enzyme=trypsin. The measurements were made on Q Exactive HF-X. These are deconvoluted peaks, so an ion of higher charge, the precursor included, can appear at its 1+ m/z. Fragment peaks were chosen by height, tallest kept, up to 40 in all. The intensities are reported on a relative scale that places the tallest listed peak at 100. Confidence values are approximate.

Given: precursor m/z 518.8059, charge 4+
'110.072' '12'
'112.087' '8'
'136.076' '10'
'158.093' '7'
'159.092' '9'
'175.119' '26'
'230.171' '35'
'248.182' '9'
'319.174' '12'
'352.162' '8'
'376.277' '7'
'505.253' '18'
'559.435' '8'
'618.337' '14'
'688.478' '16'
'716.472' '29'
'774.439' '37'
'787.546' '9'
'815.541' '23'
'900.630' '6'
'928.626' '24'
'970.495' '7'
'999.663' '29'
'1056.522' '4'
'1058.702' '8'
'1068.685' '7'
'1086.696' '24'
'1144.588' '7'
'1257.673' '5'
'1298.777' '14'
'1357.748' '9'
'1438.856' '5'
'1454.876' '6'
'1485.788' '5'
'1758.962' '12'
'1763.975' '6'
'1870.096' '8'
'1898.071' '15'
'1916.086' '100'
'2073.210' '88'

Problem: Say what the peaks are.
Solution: 175.119 is y1 +R; 319.174 is y3 +GS; 505.253 is y4 +W; 618.337 is y5 +L; 774.439 is y6 +R; 1144.588 is y10; 1257.673 is y11 +L; 1485.788 is y13 +EV; 716.472 is b2 +[TMT6plex]-K[TMT6plex]E; 815.541 is b3 +V; 928.626 is b4 +L; 999.663 is b5 +A; 1086.696 is b6 +S; 1298.777 is b8 +PD; 1454.876 is b9 +R; 158.093 is y1-NH3; 1056.522 is y9-NH3; 1068.685 is b6-H2O; 559.435 is a1; 688.478 is a2; 787.546 is a3; 900.630 is a4; 1058.702 is a6; 112.087 is imm. R-NH3; 159.092 is imm. W; 230.171 is whole tag

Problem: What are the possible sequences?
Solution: {"[TMT6plex]-K[TMT6plex]EVLASPDRLWGSR": "99%"}

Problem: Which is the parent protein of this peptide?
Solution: 182 kDa tankyrase-1-binding protein (TNKS1BP1, Q9C0C2), residues 173 to 186.

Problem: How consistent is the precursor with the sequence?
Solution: Against the calculated m/z of 518.8059, the error is 0.0 ppm.

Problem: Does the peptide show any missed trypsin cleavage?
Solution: The chain stayed uncut after K1 and R9, which makes 2.